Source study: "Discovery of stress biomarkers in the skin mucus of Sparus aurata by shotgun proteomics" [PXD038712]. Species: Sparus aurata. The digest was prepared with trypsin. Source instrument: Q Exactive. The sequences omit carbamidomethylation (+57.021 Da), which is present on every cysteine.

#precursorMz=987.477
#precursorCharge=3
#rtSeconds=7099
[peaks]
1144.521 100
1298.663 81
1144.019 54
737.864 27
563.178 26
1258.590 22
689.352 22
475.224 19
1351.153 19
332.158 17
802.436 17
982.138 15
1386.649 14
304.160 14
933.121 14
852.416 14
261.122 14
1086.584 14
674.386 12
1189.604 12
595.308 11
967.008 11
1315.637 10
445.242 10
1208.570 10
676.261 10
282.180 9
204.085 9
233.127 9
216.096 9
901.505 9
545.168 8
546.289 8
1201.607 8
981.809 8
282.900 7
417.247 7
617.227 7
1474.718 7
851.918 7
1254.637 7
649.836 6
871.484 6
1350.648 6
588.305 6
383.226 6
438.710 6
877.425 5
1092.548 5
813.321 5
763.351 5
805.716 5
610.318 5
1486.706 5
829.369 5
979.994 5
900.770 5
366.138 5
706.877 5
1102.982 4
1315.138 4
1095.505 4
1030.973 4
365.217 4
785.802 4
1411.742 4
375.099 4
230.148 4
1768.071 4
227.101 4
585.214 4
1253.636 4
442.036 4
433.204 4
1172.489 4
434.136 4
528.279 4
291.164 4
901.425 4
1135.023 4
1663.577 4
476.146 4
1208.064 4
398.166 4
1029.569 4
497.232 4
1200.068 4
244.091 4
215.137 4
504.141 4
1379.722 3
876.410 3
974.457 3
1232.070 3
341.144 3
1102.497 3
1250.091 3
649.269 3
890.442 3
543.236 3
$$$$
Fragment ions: 304.160 -> y2, 433.204 -> y3, 876.410 -> y7, 438.710 -> y7++, 1474.718 -> y12, 737.864 -> y12++, 851.918 -> y14++, 1030.973 -> y17++, 1095.505 -> y18++, 1144.019 -> y19++, 1208.064 -> y20++, 1315.138 -> y22++, 1350.648 -> y23++, 900.770 -> y23+++, 933.121 -> y24+++, 261.122 -> b2, 332.158 -> b3, 445.242 -> b4, 546.289 -> b5, 674.386 -> b6, 1258.590 -> b11, 1486.706 -> b13, 1135.023 -> y19-H2O++, 1250.091 -> y21-NH3++, 528.279 -> b5-H2O, 233.127 -> a2, 417.247 -> a4, 981.809 -> precursor-NH3+++, 282.180 -> PAL internal, 341.144 -> PEN internal, 383.226 -> PALT internal, 585.214 -> PENED internal, 852.416 -> y14++ M+1, 982.138 -> precursor-NH3+++ M+1, 1144.521 -> y19++ M+1, 1208.570 -> y20++ M+1, 1315.637 -> y22++ M+1
Best match: YPALTKPENEDIDWGLLEGETREER
Est. probability: 0.99
Modified residues: none | Chemical formula: C129H198N34O46 | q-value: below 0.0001 | Protein's organism: Sparus aurata | Residues the ladder does not order: N9-D11, I12-D13, W14-E18, G19-R22, E24-R25